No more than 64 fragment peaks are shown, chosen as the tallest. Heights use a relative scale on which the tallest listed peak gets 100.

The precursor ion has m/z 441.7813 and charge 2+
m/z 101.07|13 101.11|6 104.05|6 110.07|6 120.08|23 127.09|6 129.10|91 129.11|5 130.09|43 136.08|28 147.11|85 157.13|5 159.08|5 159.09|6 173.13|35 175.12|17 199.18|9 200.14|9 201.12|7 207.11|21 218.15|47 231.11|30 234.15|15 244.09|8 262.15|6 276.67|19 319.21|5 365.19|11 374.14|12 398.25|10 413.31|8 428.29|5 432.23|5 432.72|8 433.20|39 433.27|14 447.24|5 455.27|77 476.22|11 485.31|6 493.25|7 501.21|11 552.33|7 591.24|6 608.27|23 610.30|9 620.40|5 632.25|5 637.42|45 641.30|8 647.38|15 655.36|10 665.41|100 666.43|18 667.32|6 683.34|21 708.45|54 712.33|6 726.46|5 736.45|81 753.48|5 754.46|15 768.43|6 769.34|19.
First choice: RLQGPLAK
Certainty: 99%
Theoretical neutral mass: 881.5447 Da | Error: +3.8 ppm | Bond coverage: 6 of 7 | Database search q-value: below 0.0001 | From protein: 4Fe-4S ferredoxin iron-sulfur binding domain-containing protein (Celly_1857, F0RCI3) | Species: Cellulophaga lytica | Measured neutral mass: 881.548 Da
Peaks accounted for: immonium Q at 101.07 | immonium K at 101.11 | y1-H2O at 129.10 | a1 at 129.11 | y1-NH3 at 130.09 | y1 at 147.11 | y2-H2O at 200.14 | y2-NH3 at 201.12 | y2 at 218.15 | b5^2 at 276.67 | b3 at 398.25 | y4 at 428.29 | parent-NH3^2 at 433.27 | b4 at 455.27 | y5 at 485.31 | b5 at 552.33 | a6 at 637.42 | b6 at 665.41 | a7 at 708.45 | y7 at 726.46 | b7 at 736.45

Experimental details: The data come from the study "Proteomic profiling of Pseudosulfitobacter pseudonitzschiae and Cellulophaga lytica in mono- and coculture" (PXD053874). Species in the dataset: Cellulophaga lytica and Pseudosulfitobacter pseudonitzschiae. The protease used was trypsin. How were the spectra acquired? On Orbitrap Exploris 480, using HCD.